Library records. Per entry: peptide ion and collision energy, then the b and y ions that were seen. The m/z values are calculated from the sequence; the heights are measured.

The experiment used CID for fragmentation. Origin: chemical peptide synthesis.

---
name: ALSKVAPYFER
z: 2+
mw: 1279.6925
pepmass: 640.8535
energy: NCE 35
x: [272.160, 400.255, 451.230, 499.324, 505.277, 548.793, 570.361, 605.335, 614.293, 711.346, 782.383, 830.477, 881.452, 1009.547, 1096.579, 1106.588]
ab: [2.0, 8.0, 2.0, 32.0, 17.0, 43.0, 23.0, 4.0, 2.0, 54.0, 100.0, 1.0, 70.0, 3.0, 7.0, 4.0]
annotation: ["b3", "b4", "y3", "b5", "y8++", "y9++", "b6", "y10++", "y4", "y5", "y6", "b8", "y7", "y8", "y9", "b10"]

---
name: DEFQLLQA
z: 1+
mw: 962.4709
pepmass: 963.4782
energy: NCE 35
x: [392.145, 444.282, 520.204, 572.340, 633.288, 719.409, 746.372, 874.430]
ab: [3.0, 2.0, 6.0, 3.0, 33.0, 5.0, 100.0, 56.0]
annotation: ["b3", "y4", "b4", "y5", "b5", "y6", "b6", "b7"]

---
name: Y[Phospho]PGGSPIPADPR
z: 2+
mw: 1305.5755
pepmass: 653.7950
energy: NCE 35
x: [272.172, 341.090, 455.133, 542.165, 555.289, 752.302, 765.425, 852.457, 909.479, 920.391, 966.500, 1035.418]
ab: [61.0, 1.0, 1.0, 3.0, 20.0, 16.0, 9.0, 2.0, 1.0, 1.0, 2.0, 100.0]
annotation: ["y2", "b2", "b4", "b5", "y5", "b7", "y7", "y8", "y9", "b9", "y10", "b10"]

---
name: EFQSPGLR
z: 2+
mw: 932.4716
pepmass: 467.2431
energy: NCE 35
x: [175.119, 221.642, 277.118, 288.203, 329.188, 345.224, 405.177, 442.277, 492.209, 529.309, 657.368]
ab: [7.0, 1.0, 4.0, 1.0, 8.0, 4.0, 4.0, 100.0, 2.0, 65.0, 14.0]
annotation: ["y1", "y4++", "b2", "y2", "y6++", "y3", "b3", "y4", "b4", "y5", "y6"]

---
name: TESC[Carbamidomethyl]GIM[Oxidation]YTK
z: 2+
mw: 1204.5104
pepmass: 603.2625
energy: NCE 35
x: [231.098, 248.160, 318.130, 411.224, 478.160, 488.217, 535.182, 552.739, 558.259, 648.266, 671.343, 728.365, 795.301, 888.395, 958.365, 975.427, 1059.412]
ab: [25.0, 5.0, 4.0, 11.0, 3.0, 36.0, 1.0, 3.0, 22.0, 5.0, 4.0, 27.0, 4.0, 18.0, 4.0, 100.0, 5.0]
annotation: ["b2", "y2", "b3", "y3", "b4", "y8++", "b5", "y9++", "y4", "b6", "y5", "y6", "b7", "y7", "b8", "y8", "b9"]

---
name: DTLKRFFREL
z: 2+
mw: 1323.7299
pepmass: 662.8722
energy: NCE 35
x: [330.166, 417.246, 434.245, 454.753, 498.293, 532.804, 554.835, 564.314, 597.325, 605.359, 614.362, 711.382, 908.499]
ab: [18.0, 2.0, 2.0, 1.0, 3.0, 17.0, 4.0, 3.0, 28.0, 100.0, 3.0, 8.0, 1.0]
annotation: ["b3", "y3", "y6++", "b7++", "y7++", "b8++", "y8++", "y4", "b9++", "y9++", "b5", "y5", "b7"]

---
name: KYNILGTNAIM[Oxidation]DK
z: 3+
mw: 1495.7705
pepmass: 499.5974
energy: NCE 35
x: [261.633, 262.140, 297.152, 316.692, 345.203, 354.173, 395.727, 404.697, 406.208, 409.175, 433.208, 452.748, 488.267, 519.293, 522.259, 544.809, 546.292, 593.296, 618.326, 632.377, 675.840, 684.845, 689.398, 707.339, 790.446]
ab: [1.0, 2.0, 2.0, 1.0, 2.0, 6.0, 5.0, 2.0, 3.0, 10.0, 4.0, 5.0, 100.0, 6.0, 27.0, 4.0, 2.0, 9.0, 3.0, 7.0, 2.0, 1.0, 2.0, 6.0, 3.0]
annotation: ["y4++", "y2", "y5++", "b5++", "b6++", "y6++", "b7++", "y7++", "b3", "y3", "y8++", "b8++", "b9++", "b4", "y4", "b10++", "y10++", "y5", "b11++", "b5", "b12++", "y12++", "b6", "y6", "b7"]

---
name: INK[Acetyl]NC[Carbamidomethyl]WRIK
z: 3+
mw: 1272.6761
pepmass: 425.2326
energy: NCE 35
x: [147.113, 228.134, 260.197, 381.708, 398.240, 416.298, 438.729, 507.751, 523.782, 564.293, 580.803, 602.377]
ab: [3.0, 4.0, 1.0, 2.0, 3.0, 8.0, 6.0, 2.0, 46.0, 2.0, 100.0, 1.0]
annotation: ["y1", "b2", "y2", "y5++", "b3", "y3", "y6++", "b7++", "y7++", "b8++", "y8++", "y4"]

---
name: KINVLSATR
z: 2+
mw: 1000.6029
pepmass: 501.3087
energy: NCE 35
x: [175.119, 228.152, 242.186, 276.167, 347.204, 356.229, 414.253, 434.236, 437.261, 455.298, 547.320, 568.382, 646.388, 655.414, 726.451, 760.431, 827.499, 873.515]
ab: [2.0, 3.0, 6.0, 2.0, 5.0, 2.0, 1.0, 31.0, 3.0, 8.0, 49.0, 7.0, 20.0, 2.0, 2.0, 100.0, 2.0, 54.0]
annotation: ["y1", "b4++", "b2", "y2", "y3", "b3", "b8++", "y4", "y8++", "b4", "y5", "b5", "y6", "b6", "b7", "y7", "b8", "y8"]

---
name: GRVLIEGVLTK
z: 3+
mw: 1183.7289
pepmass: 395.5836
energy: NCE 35
x: [147.113, 157.103, 213.645, 214.130, 230.660, 248.160, 259.171, 270.187, 313.198, 323.692, 334.708, 361.245, 363.219, 380.234, 412.753, 426.282, 460.313, 469.295, 486.310, 517.334, 519.819, 539.366, 564.361, 646.377, 668.409, 725.430, 759.461]
ab: [6.0, 4.0, 5.0, 2.0, 4.0, 15.0, 8.0, 51.0, 3.0, 32.0, 100.0, 30.0, 11.0, 16.0, 38.0, 27.0, 9.0, 16.0, 2.0, 85.0, 11.0, 36.0, 7.0, 55.0, 6.0, 5.0, 2.0]
annotation: ["y1", "b3++", "b4++", "b2", "y4++", "y2", "y5++", "b5++", "b3", "y6++", "b6++", "y3", "b7++", "y7++", "b8++", "b4", "y4", "b9++", "y9++", "y5", "b10++", "b5", "y10++", "y6", "b6", "b7", "y7"]